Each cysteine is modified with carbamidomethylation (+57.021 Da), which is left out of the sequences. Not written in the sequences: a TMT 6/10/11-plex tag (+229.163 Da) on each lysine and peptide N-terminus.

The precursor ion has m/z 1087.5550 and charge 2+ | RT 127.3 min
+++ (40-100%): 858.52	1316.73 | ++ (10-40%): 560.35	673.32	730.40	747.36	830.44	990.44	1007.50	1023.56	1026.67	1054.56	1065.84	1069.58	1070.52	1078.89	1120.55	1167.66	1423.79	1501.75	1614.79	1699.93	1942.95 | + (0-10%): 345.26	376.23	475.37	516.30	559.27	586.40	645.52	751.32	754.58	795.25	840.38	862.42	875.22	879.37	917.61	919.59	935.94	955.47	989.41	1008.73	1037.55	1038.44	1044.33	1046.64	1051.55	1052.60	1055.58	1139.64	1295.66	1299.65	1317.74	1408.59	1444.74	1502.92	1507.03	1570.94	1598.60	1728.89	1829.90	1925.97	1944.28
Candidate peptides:
1) DTNLGQPVIQQFEQDGR 0.99
PTMs: only the fixed ones
Formula: C90[13C]4H149N26[15N]O32
Intensity explained: 75%
Bond coverage: 14 of 16
Protein's organism: Mus musculus
Neutral mass: 2173.095 Da
Residues the ladder does not order: Q14-D15, G16-R17
Ion assignments: b1 345.26 | y4 475.37 | b3 560.35 | a4 645.52 | b4 673.32 | b5 730.40 | y6 751.32 | a6 830.44 | b6-H2O 840.38 | b6 858.52 | y7-NH3 862.42 | y7 879.37 | b7 955.47 | y8-H2O 989.41 | y8-NH3 990.44 | y8 1007.50 | a8 1026.67 | b8-NH3 1037.55 | b8 1054.56 | b8 13C 1055.58 | precursor-H2O(2+) 1078.89 | y9 1120.55 | a9 1139.64 | b9 1167.66 | b10 1295.66 | y11-NH3 1299.65 | y11 1316.73 | y11 13C 1317.74 | b11 1423.79 | y12 1444.74 | y13 1501.75 | y13 13C 1502.92 | b12 1570.94 | y14 1614.79 | b13 1699.93 | y15 1728.89 | y16 1829.90 | b15-NH3 1925.97 | b15 1942.95

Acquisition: Sample organism: Mus musculus. Recorded for this sample: strain: NIH3T3; material: cell lysate; extract: biotinylated 20(S)-hydroxycholesterol probe pulldown; method: TMT6plex labelling, real-time search. Digestion protease: trypsin. Fragmentation method: CID. Expect fragment mass errors of up to 0.5 m/z.